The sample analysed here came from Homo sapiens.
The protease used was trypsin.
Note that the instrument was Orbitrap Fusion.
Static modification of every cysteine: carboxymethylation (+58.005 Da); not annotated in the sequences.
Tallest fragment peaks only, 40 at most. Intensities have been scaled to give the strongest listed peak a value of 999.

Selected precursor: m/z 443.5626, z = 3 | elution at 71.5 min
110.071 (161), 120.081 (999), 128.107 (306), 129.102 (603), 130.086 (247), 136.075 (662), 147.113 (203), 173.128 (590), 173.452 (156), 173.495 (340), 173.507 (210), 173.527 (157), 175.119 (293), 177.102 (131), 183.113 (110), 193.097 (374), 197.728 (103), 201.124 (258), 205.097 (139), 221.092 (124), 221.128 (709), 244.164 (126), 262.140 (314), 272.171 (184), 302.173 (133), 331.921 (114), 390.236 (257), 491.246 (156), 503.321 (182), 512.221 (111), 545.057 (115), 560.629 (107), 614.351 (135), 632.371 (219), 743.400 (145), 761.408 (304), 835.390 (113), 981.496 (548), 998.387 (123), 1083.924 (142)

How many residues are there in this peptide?
It has 11 residues.

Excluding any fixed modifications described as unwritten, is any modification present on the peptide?
No modification to report.

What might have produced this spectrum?
VTFGYEELKDK
Confidence: very high, 99%

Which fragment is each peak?
147.113 = y(1), 262.140 = y(2), 390.236 = y(3), 503.321 = y(4), 632.371 = y(5), 761.408 = y(6), 981.496 = y(8), 491.246 = y(8)(2+), 201.124 = b(2), 129.102 = y(1)-H2O, 130.086 = y(1)-NH3, 614.351 = y(5)-H2O, 743.400 = y(6)-H2O, 183.113 = b(2)-H2O, 173.128 = a(2), 177.102 = internal FG-CO, 193.097 = internal GY-CO, 205.097 = internal FG, 221.092 = internal GY, 120.081 = F immonium, 136.075 = Y immonium

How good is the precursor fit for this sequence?
theoretical_mz=443.5626; error=0.0 ppm.

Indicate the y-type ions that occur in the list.
y1, y2, y3, y4, y5, y6 and y8.